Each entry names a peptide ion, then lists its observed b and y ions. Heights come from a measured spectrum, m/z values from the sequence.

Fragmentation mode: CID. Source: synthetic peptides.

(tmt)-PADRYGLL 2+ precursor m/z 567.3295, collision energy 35
245.186 4 y2
302.207 1 y3
327.223 1 b1
335.198 19 b4 2+
368.703 1 y6 2+
398.260 10 b2
404.222 1 y7 2+
416.729 10 b5 2+
445.240 24 b6 2+
465.271 5 y4
501.782 51 b7 2+
513.287 98 b3
621.372 100 y5
669.388 4 b4
736.399 15 y6
807.436 8 y7
889.473 5 b6
1002.557 3 b7

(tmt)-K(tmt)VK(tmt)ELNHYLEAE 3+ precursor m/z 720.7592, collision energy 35
522.381 5 b3 2+
587.428 35 b1
643.444 30 b5 2+
686.497 15 b2
700.466 90 b6 2+
761.346 15 y6
768.995 100 b7 2+
850.527 50 b8 2+
907.069 15 b9 2+
971.590 15 b10 2+

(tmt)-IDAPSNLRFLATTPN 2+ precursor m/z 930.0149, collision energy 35
331.161 2 y3
343.254 12 b1
458.281 100 b2
460.253 3 y8 2+
516.795 2 y9 2+
529.318 22 b3
548.819 7 b8 2+
573.817 2 y10 2+
616.330 2 y6
622.353 4 b9 2+
626.371 4 b4
665.859 3 y12 2+
678.896 9 b10 2+
701.378 2 y13 2+
713.403 5 b5
714.414 20 b11 2+
758.891 2 y14 2+
763.398 3 y7
764.938 28 b12 2+
815.462 87 b13 2+
827.446 20 b6
863.988 10 b14 2+
919.500 1 y8
940.530 4 b7
1032.584 3 y9
1096.631 3 b8
1146.627 1 y10
1233.659 3 y11
1243.700 4 b9
1330.711 20 y12
1356.784 4 b10
1401.749 45 y13
1427.821 4 b11
1516.775 11 y14
1528.869 3 b12
1629.916 8 b13

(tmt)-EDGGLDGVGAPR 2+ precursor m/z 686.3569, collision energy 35
272.172 3 y2
359.213 7 b1
400.230 3 y4
474.240 43 b2
499.299 1 y5
531.261 2 b3
556.320 100 y6
588.283 5 b4
671.347 3 y7
701.367 5 b5
784.431 2 y8
816.394 87 b6
841.453 2 y9
873.415 6 b7
898.474 41 y10
972.484 5 b8
1013.501 8 y11
1029.505 5 b9
1100.542 13 b10
1197.595 2 b11

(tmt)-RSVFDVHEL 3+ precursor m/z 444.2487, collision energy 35
237.155 5 b2 2+
261.145 2 y2
380.187 1 y6 2+
386.271 1 b1
398.203 2 y3
417.737 100 b5 2+
467.271 26 b6 2+
497.272 14 y4
535.801 73 b7 2+
600.322 18 b8 2+
834.467 2 b5
933.536 4 b6

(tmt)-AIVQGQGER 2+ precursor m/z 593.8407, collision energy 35
175.119 27 y1
245.124 2 y4 2+
273.635 24 y5 2+
301.207 55 b1
304.162 12 y2
337.664 1 y6 2+
361.183 4 y3
387.199 2 y7 2+
414.291 61 b2
443.741 1 y8 2+
489.242 5 y4
513.360 64 b3
546.263 25 y5
641.418 52 b4
674.322 29 y6
698.440 20 b5
773.390 92 y7
826.498 45 b6
883.520 19 b7
886.474 64 y8
1012.562 100 b8

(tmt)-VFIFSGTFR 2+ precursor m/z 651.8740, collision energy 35
322.187 3 y2
329.239 36 b1
423.235 1 y3
476.307 30 b2
480.257 8 y4
487.758 3 y8 2+
567.289 9 y5
589.391 37 b3
714.357 34 y6
736.460 21 b4
823.492 13 b5
827.441 22 y7
880.513 11 b6
974.509 100 y8
981.561 25 b7
1128.629 11 b8

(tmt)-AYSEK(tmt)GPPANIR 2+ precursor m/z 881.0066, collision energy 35
288.203 6 y2
301.207 21 b1
402.246 8 y3
464.271 27 b2
473.283 4 y4
541.338 81 y8 2+
547.816 9 b6 2+
551.303 19 b3
570.336 12 y5
596.342 14 b7 2+
605.859 10 y9 2+
644.869 5 b8 2+
649.375 27 y10 2+
667.389 84 y6
680.345 84 b4
724.410 93 y7
730.907 70 y11 2+
737.409 100 b10 2+
793.951 77 b11 2+
1037.603 62 b5
1081.668 78 y8
1094.625 68 b6
1191.677 11 b7
1210.711 18 y9
1288.730 2 b8
1297.743 46 y10
1359.767 13 b9
1460.806 44 y11
1473.810 24 b10
1586.894 48 b11

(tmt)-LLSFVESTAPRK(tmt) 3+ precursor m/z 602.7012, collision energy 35
315.218 12 y3 2+
343.254 18 b1
350.737 3 y4 2+
376.276 9 y1
401.261 4 y5 2+
444.777 100 y6 2+
456.338 11 b2
509.298 4 y7 2+
543.370 9 b3
558.832 5 y8 2+
629.430 5 y3
632.367 13 y9 2+
675.883 23 y10 2+
690.439 17 b4
700.467 1 y4
715.914 4 b11 2+
732.425 39 y11 2+
789.507 33 b5
801.514 1 y5
888.546 4 y6
918.550 37 b6
1005.582 2 b7
1017.589 4 y7
1106.630 2 b8
1116.657 1 y8
1177.667 1 b9

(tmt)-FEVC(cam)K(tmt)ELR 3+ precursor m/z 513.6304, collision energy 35
175.119 5 y1
288.203 34 y2
377.239 1 b1
506.281 5 b2
561.823 10 b5 2+
581.826 2 y7 2+
605.350 2 b3
626.344 100 b6 2+
682.886 18 b7 2+

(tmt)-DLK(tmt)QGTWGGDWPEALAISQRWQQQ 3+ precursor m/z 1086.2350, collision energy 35
345.197 3 b1
458.281 1 b2
472.302 1 b4 2+
537.278 1 y8 2+
551.337 2 b6 2+
644.377 3 b7 2+
672.887 3 b8 2+
701.398 3 b9 2+
745.374 3 y5
758.912 100 b10 2+
777.905 1 y13 2+
815.539 2 b3
851.951 23 b11 2+
870.944 1 y14 2+
873.433 3 y6
900.478 4 b12 2+
943.598 6 b4
956.969 5 y16 2+
960.465 20 y7
964.999 18 b13 2+
985.479 3 y17 2+
1000.619 25 b5
1057.060 12 b15 2+
1073.549 5 y8
1092.578 9 b16 2+
1101.667 1 b6
1129.043 1 y19 2+
1144.586 14 y9
1149.120 4 b17 2+
1192.636 2 b18 2+
1256.665 2 b19 2+
1257.670 7 y10
1287.746 2 b7
1328.707 6 y11
1334.716 5 b20 2+
1344.768 1 b8
1400.212 1 y22 2+
1401.789 1 b9
1427.756 5 b21 2+
1456.754 6 y23 2+
1457.750 4 y12
1491.785 7 b22 2+
1516.816 8 b10
1554.802 14 y13
1555.814 10 b23 2+
1702.895 5 b11
1740.882 13 y14
1969.952 1 y17

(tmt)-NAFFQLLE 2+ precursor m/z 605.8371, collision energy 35
261.145 33 y2
374.229 13 y3
502.287 13 y4
562.319 60 b3
649.356 7 y5
709.387 13 b4
837.446 33 b5
950.530 100 b6
1063.614 13 b7

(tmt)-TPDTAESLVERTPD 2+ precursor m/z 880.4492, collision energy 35
331.218 31 b1
332.145 4 y3
415.224 1 y7 2+
428.271 2 b2
488.246 13 y4
543.298 81 b3
609.304 10 y11 2+
617.289 12 y5
644.345 20 b4
666.818 13 y12 2+
714.880 64 b11 2+
715.382 100 b5
716.357 20 y6
765.404 63 b12 2+
813.930 39 b13 2+
829.441 33 y7
844.425 66 b6
916.473 29 y8
931.457 10 b7
1044.541 11 b8
1045.516 7 y9
1116.553 11 y10
1143.609 18 b9
1217.601 87 y11
1272.652 17 b10
1332.628 5 y12
1429.681 86 y13
1529.801 8 b12